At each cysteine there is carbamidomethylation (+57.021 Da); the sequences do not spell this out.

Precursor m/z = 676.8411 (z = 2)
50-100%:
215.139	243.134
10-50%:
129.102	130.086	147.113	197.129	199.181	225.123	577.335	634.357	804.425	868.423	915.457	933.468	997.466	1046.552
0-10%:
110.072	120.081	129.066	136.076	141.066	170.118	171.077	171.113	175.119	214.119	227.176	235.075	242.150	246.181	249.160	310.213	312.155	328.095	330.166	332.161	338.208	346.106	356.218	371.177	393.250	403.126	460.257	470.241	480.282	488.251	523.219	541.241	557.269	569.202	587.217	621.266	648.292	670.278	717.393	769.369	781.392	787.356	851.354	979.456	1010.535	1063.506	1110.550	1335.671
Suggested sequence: ELIESM(ox)GPSFVK (prob. 99%)
Mods: oxidation on M6
Chemical formula: C60H97N13O20S
Monoisotopic mass: 1351.6694 Da
Error: -1.3 ppm
Matched intensity: 78%
Bonds covered: 10 of 11
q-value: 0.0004
Observed mass: 1351.668 Da
Residues whose order the peaks leave open: E1-L2
Fragment ions:
- Imm-F, 120.081
- y1-H2O+, 129.102
- y1-NH3+, 130.086
- y1+, 147.113
- LI-CO internal, 199.181
- a2+, 215.139
- b2-H2O+, 225.123
- LI internal, 227.176
- SM(ox) internal, 235.075
- b2+, 243.134
- y2+, 246.181
- IES-H2O internal, 312.155
- IES internal, 330.166
- PSF internal, 332.161
- b3-H2O+, 338.208
- b3+, 356.218
- y3+, 393.250
- y4+, 480.282
- y5+, 577.335
- y6+, 634.357
- y7-CH4SO+, 717.393
- y7+, 781.392
- y8-CH4SO+, 804.425
- y8+, 868.423
- y9-CH4SO+, 933.468
- y9-H2O+, 979.456
- y9+, 997.466
- y10-CH4SO+, 1046.552
- y10+, 1110.550

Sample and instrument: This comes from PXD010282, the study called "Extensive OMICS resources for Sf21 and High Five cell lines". The study's record names Spodoptera frugiperda and Trichoplusia ni. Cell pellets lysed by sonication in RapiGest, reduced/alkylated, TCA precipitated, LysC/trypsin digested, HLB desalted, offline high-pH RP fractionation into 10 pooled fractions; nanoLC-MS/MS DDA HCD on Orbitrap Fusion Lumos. Sample details: strain: Sf21; material: cells; extract: tryptic peptides, high pH reversed-phase prefractionated; method: MaxQuant Andromeda peak list, HCD FTMS. The proteins were cleaved with trypsin. The software merged each recognised isotope cluster into one peak at charge 1.